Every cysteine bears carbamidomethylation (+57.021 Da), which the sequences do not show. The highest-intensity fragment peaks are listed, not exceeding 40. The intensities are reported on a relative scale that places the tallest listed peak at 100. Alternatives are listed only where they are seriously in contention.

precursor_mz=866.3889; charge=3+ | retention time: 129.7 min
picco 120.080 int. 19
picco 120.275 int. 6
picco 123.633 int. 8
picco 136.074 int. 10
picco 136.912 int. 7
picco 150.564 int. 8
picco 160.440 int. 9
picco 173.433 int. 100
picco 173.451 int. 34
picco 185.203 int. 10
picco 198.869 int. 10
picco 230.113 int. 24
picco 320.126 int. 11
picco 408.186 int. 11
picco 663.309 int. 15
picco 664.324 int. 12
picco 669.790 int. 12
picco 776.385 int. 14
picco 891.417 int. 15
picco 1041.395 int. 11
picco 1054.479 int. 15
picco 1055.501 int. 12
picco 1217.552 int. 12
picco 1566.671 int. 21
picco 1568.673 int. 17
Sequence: TQSPMQASSIFSDYYDLGYHMR (fairly high)
Mods: none
Theoretical neutral mass: 2596.1363 Da
Precursor error: +3.3 ppm
Explained intensity: 34%
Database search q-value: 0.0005
From protein: Ciliary microtubule inner protein 4 (Cimip4, Q9D9J2)
Location: 173-194
Residues the ladder does not order: T1-Q2, S3-I10, F11-D13, G18-R22
Assigned peaks:
picco 120.080 int. 19 imm(F)
picco 120.275 int. 6 ?
picco 123.633 int. 8 ?
picco 136.074 int. 10 imm(Y)
picco 136.912 int. 7 ?
picco 150.564 int. 8 ?
picco 160.440 int. 9 ?
picco 173.433 int. 100 ?
picco 173.451 int. 34 ?
picco 185.203 int. 10 ?
picco 198.869 int. 10 ?
picco 230.113 int. 24 b2
picco 320.126 int. 11 ?
picco 408.186 int. 11 ?
picco 663.309 int. 15 y5
picco 664.324 int. 12 ?
picco 669.790 int. 12 ?
picco 776.385 int. 14 y6
picco 891.417 int. 15 y7
picco 1041.395 int. 11 ?
picco 1054.479 int. 15 y8
picco 1055.501 int. 12 ?
picco 1217.552 int. 12 y9
picco 1566.671 int. 21 y12
picco 1568.673 int. 17 ?

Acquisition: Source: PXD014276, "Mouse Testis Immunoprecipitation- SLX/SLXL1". Derived from Mus musculus. Sample details: material: testis lysate; treatment: SLX/SLXL1 antibody immunoprecipitation. The digesting enzyme was trypsin. Fragmentation type: HCD.